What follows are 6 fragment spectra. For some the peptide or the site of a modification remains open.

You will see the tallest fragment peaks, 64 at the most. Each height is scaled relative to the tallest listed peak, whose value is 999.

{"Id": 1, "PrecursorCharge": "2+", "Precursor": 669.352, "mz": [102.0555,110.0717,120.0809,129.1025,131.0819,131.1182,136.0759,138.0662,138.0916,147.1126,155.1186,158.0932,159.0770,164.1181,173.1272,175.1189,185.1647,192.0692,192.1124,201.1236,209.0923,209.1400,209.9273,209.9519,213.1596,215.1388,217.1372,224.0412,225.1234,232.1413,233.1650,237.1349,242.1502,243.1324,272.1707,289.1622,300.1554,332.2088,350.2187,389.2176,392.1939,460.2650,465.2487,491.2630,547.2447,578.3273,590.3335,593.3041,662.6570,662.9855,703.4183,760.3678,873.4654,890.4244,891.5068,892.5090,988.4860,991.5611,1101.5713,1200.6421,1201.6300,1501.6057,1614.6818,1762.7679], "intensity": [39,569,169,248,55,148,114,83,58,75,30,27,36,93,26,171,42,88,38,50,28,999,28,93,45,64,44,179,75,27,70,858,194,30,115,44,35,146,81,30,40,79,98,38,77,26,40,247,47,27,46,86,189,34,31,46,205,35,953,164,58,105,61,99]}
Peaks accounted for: 110.0717 (Imm-H); 158.0932 (y(1)-NH3); 175.1189 (y(1)); 185.1647 (VI-CO internal); 209.1400 (a(2)); 213.1596 (VI internal); 237.1349 (b(2)); 300.1554 (DIA internal); 332.2088 (b(3)-H2O); 350.2187 (b(3)); 460.2650 (y(3)); 465.2487 (b(4)); 578.3273 (b(5)); 760.3678 (y(6)); 873.4654 (y(7)); 988.4860 (y(8)); 1101.5713 (y(9)); 1200.6421 (y(10))
Peptide: HVIDIANDVWR [0.99]
Calculated mass: 1336.6888 Da
Protein match: Uncharacterized protein YxjH (yxjH, P42319)
Residues: 367-377

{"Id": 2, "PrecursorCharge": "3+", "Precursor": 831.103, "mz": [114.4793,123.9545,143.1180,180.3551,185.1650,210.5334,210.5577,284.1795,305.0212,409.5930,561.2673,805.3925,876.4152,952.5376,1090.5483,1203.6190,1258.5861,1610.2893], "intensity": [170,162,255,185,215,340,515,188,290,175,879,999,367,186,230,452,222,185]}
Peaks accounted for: 561.2673 (y(5)); 805.3925 (y(7)); 876.4152 (y(8)); 1090.5483 (b(10)); 1203.6190 (b(11))
Peptide: VQAVHPITDELIVAEAPFPADMK [0.60]; another sequence or form [0.40]

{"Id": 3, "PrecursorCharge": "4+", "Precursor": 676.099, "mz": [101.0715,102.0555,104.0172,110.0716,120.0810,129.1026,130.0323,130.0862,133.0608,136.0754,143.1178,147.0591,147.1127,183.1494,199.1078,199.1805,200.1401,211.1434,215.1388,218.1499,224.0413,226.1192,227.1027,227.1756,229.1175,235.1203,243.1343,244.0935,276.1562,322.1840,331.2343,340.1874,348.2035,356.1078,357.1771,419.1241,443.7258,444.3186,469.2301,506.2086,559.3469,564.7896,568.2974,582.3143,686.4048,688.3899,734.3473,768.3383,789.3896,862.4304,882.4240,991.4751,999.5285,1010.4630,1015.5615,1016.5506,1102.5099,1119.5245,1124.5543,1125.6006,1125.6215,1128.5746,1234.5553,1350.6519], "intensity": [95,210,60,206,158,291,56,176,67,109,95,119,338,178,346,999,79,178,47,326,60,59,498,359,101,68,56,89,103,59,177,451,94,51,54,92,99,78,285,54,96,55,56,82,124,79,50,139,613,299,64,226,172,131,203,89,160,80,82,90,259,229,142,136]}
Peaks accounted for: 101.0715 (Imm-Q); 102.0555 (Imm-E); 110.0716 (Imm-H); 129.1026 (y(1)-H2O); 130.0862 (y(1)-NH3); 147.1127 (y(1)); 199.1805 (a(2)); 200.1401 (y(2)-H2O); 218.1499 (y(2)); 226.1192 (GAP internal); 227.1756 (b(2)); 331.2343 (y(3)); 340.1874 (PLE internal); 348.2035 (PLH internal); 357.1771 (LDQ internal); 419.1241 (C[+71.0371]ED internal); 444.3186 (y(4)); 559.3469 (y(5)); 568.2974 (PLELD internal); 688.3899 (y(6)); 862.4304 (y(7)); 991.4751 (y(8)); 1015.5615 (b(10)); 1102.5099 (y(9)-NH3); 1119.5245 (y(9)); 1234.5553 (y(10))
Peptide: ILPLHPESGAPLELDQEC[+71.0371]EDLLAK [0.90]
Protein match: Uncharacterized UDP-glucosyltransferase YdhE (ydhE, O05496)
Residues: 136-159

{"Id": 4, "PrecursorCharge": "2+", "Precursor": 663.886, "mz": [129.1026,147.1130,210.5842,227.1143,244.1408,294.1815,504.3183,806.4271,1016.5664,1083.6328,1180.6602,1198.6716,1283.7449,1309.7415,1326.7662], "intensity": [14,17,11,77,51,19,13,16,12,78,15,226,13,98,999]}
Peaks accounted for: 129.1026 (y(1)-H2O); 147.1130 (y(1)); 227.1143 (b(2)-NH3); 244.1408 (b(2)); 294.1815 (y(2)); 504.3183 (y(4)); 806.4271 (b(7)-NH3); 1016.5664 (b(9)-NH3); 1083.6328 (y(9)); 1180.6602 (b(10)); 1326.7662 (precursor)
Peptide: SRPTRPQPLFK [0.90]
Calculated mass: 1325.7568 Da
Protein match: CTP synthase (pyrG, P13242)
Residues: 512-522

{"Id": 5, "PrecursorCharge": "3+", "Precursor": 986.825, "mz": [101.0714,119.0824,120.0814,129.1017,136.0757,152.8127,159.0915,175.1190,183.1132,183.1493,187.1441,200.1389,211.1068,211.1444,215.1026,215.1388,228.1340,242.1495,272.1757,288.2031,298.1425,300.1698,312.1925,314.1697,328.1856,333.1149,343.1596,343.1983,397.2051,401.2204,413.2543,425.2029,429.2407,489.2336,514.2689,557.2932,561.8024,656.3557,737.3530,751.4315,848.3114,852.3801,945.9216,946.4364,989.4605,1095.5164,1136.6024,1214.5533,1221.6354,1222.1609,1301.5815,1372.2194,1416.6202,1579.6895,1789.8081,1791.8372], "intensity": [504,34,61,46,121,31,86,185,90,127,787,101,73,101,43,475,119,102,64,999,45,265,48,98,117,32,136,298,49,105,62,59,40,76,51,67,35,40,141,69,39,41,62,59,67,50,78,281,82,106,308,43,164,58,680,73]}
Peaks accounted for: 101.0714 (Imm-Q); 136.0757 (Imm-Y); 159.0915 (Imm-W); 175.1190 (y(1)); 183.1493 (PI-CO internal); 187.1441 (a(2)); 200.1389 (QV-CO internal); 211.1444 (PI internal); 215.1026 (VD internal); 215.1388 (b(2)); 228.1340 (QV internal); 242.1495 (LQ internal); 272.1757 (LW-CO internal); 288.2031 (y(2)); 300.1698 (LW internal); 312.1925 (LTP internal); 314.1697 (VDV internal); 328.1856 (DVL internal); 343.1596 (QVD internal); 343.1983 (b(3)); 401.2204 (WLT internal); 413.2543 (LWL internal); 489.2336 (PIYD internal); 514.2689 (DVLW internal); 557.2932 (b(5)); 656.3557 (b(6)); 737.3530 (y(6)); 751.4315 (b(7)-H2O); 852.3801 (y(7)); 945.9216 (y(16)^2); 989.4605 (y(8)); 1095.5164 (y(18)^2); 1214.5533 (y(10)); 1301.5815 (y(11)); 1416.6202 (y(12)); 1579.6895 (y(13)); 1789.8081 (y(15))
Peptide: TLQVDVLWLTPIYDSPQHDNGYDIR [0.99]
Calculated mass: 2957.4559 Da
Protein match: Trehalose-6-phosphate hydrolase (treA, P39795)
Residues: 45-69

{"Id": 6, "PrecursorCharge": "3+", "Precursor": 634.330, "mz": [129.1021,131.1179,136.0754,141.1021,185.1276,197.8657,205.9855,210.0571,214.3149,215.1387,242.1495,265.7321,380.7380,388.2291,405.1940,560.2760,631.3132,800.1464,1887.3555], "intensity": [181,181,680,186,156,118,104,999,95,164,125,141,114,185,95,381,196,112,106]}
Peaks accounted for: 136.0754 (Imm-Y); 242.1495 (b(2)); 388.2291 (y(4)); 560.2760 (y(6)); 631.3132 (y(7))
Peptide: LQPEGVAGELYIAGDGVGR [0.60]; another sequence or form [0.40]

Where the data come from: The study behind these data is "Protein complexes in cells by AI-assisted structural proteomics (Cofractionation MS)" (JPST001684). The sample is from Bacillus subtilis subsp. subtilis str. 168. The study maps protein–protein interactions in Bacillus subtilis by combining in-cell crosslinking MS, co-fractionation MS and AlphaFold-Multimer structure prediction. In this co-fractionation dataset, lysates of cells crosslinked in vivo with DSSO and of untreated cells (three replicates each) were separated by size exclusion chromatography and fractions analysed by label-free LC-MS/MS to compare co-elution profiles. Digestion was done with trypsin. MS used: Q Exactive.